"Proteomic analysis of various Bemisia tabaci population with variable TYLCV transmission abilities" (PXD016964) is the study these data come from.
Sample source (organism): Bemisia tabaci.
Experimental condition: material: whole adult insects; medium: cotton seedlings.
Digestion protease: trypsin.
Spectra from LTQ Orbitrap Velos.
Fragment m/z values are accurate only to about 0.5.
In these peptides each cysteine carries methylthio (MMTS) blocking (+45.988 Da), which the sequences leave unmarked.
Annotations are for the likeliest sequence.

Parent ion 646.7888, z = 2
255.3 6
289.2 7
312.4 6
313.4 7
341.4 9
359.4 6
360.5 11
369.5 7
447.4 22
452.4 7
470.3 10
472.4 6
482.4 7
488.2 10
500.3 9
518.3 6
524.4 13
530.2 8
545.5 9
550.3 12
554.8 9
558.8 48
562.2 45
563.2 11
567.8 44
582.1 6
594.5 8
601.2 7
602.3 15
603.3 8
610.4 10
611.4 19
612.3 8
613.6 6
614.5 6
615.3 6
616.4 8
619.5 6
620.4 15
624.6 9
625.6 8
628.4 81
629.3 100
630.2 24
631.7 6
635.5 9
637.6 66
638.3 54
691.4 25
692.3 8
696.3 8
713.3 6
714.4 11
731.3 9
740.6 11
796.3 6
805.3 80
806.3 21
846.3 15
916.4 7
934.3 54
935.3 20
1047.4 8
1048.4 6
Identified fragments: [(805.3, "y7"), (637.6, "p-H2O²⁺"), (934.3, "y8"), (562.2, "y5"), (567.8, "y10²⁺"), (691.4, "y6"), (447.4, "y4"), (806.3, "y7 M+1"), (935.3, "y8 M+1"), (611.4, "y11²⁺"), (602.3, "b6"), (846.3, "b8"), (524.4, "y9²⁺"), (563.2, "y5 M+1"), (714.4, "b7-NH3"), (488.2, "b5"), (470.3, "b5-H2O"), (731.3, "b7"), (603.3, "b6 M+1"), (1047.4, "y9"), (692.3, "y6 M+1"), (289.2, "y2"), (1048.4, "y9 M+1"), (713.3, "b7-H2O")]
What it could be:
#1 ASSLENEDSANR, very high
Modifications: none | Theoretical neutral mass: 1291.5640 Da | Precursor mass error: -0.8 ppm | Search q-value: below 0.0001 | Protein match: La-related protein 1 (BEMITA_LOCUS5467, A0A9P0CB05) | Order not shown by the fragments: S9-A10, N11-R12